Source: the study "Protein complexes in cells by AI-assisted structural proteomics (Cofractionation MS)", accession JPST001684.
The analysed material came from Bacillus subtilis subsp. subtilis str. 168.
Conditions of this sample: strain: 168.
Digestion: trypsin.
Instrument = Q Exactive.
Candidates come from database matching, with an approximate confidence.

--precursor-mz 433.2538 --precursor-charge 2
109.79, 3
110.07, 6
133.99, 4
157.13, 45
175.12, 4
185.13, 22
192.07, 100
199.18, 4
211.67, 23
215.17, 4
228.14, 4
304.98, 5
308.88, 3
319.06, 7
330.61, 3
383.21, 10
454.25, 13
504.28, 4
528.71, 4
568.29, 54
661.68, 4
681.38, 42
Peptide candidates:
#1 ALINAGHR[+14.0157] (confidence 45%)
#2 other (confidence 55%)
Measured neutral mass: 864.493 Da
Explained peaks: 110.07 is imm(H), 157.13 is a2, 185.13 is b2, 228.14 is int(IN), 383.21 is y3, 454.25 is y4, 568.29 is y5, 681.38 is y6